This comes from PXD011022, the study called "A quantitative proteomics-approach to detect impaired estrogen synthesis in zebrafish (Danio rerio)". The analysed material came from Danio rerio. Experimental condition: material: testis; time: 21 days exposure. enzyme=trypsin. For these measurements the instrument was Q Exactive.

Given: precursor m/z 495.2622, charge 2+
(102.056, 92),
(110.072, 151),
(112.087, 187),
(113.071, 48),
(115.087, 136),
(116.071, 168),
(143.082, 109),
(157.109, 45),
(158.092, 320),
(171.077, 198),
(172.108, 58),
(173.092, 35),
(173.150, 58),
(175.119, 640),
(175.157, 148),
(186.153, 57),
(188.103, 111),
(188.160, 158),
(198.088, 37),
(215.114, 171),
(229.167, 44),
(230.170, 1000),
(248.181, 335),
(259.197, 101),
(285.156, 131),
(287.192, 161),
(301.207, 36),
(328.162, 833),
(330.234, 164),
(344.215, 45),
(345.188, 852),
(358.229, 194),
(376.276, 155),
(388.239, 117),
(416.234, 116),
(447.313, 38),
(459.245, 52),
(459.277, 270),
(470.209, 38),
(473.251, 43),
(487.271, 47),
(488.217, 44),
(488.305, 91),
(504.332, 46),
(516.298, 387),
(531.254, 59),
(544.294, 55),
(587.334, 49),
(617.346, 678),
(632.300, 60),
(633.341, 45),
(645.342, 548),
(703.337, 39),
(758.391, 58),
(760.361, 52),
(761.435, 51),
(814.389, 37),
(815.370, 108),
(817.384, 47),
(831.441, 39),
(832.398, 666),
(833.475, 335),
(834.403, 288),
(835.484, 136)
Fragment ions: 175.119 [y1]; 345.188 [y3]; 531.254 [y5]; 632.300 [y6]; 703.337 [y7]; 287.192 [b1]; 358.229 [b2]; 459.277 [b3]; 516.298 [b4]; 645.342 [b5]; 758.391 [b6]; 157.109 [y1-H2O]; 158.092 [y1-NH3]; 215.114 [y2-NH3]; 328.162 [y3-NH3]; 259.197 [a1]; 330.234 [a2]; 488.305 [a4]; 617.346 [a5]; 143.082 [int. P(+15.99)G-CO]; 171.077 [int. P(+15.99)G]; 173.092 [int. AT]; 102.056 [imm E]; 112.087 [imm R-NH3]; 230.170 [cleaved tag]
Proposed sequence: (+229.16)-GATGEP(+15.99)GR
Confidence in the match: 0.90
Modifications: a TMT 6/10/11-plex tag on the N-terminus and oxidation on P6
Mass error: -4.3 ppm
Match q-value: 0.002
Protein: Chihuahua (col1a1a, Q6U1J5)
Protein positions: 505-512
Protein's organism: Danio rerio
Neutral mass: 988.510 Da